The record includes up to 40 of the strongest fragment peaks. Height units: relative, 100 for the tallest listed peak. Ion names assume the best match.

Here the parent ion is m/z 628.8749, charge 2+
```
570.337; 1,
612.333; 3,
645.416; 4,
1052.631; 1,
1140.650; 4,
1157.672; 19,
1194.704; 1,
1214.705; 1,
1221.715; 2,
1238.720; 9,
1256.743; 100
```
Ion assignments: y(5) at 645.416, y(10) at 1157.672, b(6) at 612.333, b(9) at 1052.631, b(10) 2+ at 570.337, y(10)-NH3 at 1140.650, p at 1256.743
Candidate: VPTKADKRRSV
Assignment confidence: probable, 90%
Modifications: none | Formula: C53H97N19O16 | Calculated monoisotopic mass: 1255.7361 Da | Share of listed intensity explained: 91% | Bonds covered: 4 of 10 | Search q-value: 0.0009 | Protein match: Mast/stem cell growth factor receptor Kit (KIT, P10721) | Organism: Homo sapiens | Measured neutral mass: 1255.735 Da

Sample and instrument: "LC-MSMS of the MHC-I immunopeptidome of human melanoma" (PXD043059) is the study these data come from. The sample material stems from Homo sapiens. Experimental condition: extract: MHC class I immunoprecipitated peptides. No protease step here; the peptides were measured undigested. Acquisition was done on orbitrap.